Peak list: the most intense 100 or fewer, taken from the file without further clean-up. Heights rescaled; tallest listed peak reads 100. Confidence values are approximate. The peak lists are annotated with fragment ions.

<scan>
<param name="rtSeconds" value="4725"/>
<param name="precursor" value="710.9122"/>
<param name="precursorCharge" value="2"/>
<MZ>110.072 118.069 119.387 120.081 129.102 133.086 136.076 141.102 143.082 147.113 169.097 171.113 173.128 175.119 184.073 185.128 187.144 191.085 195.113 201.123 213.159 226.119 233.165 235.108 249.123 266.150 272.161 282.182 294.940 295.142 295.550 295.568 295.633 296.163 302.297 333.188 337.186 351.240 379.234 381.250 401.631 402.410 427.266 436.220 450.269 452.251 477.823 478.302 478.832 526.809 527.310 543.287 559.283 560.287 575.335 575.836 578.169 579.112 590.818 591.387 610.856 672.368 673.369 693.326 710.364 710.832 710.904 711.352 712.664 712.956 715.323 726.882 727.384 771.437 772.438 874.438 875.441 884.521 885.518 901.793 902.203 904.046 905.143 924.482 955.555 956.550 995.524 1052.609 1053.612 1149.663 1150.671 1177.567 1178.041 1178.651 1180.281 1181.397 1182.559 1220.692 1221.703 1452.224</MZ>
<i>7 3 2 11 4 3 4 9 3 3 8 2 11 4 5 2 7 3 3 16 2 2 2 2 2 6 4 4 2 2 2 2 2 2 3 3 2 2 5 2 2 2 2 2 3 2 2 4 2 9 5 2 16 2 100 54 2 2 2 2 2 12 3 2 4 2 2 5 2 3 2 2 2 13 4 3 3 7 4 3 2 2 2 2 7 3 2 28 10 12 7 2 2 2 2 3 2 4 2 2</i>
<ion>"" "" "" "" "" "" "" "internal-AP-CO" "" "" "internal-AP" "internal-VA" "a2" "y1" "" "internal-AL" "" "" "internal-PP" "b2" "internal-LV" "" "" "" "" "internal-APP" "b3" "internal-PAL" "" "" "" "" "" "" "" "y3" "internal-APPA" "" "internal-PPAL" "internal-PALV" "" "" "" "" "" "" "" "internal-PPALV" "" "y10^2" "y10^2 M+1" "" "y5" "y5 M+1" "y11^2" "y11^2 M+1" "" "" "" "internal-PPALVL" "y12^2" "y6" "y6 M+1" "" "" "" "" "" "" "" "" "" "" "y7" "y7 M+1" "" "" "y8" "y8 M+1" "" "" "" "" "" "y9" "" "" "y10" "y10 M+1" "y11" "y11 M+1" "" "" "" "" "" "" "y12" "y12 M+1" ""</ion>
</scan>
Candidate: TVAPPALVLPEASR (99%)
Modified residues: none | Molecular formula: C64H109N17O19 | Theoretical neutral mass: 1419.8086 Da | Mass error: +0.9 ppm | Matched intensity: 70% | Organism: Phaffia rhodozyma | Observed mass: 1419.810 Da | Specificity: one end was not made by the enzyme | Order not shown by the fragments: T1-V2, P10-E11, A12-S13

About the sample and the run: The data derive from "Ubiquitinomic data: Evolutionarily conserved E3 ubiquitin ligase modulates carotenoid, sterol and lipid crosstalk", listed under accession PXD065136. Species: Phaffia rhodozyma. Sample details: strain: CBS 6938; genotype: wild type; material: cells; time: 12 h culture; extract: K-ε-GG ubiquitin remnant peptide enrichment. Digested with trypsin. Instrument: Q Exactive HF-X, HCD.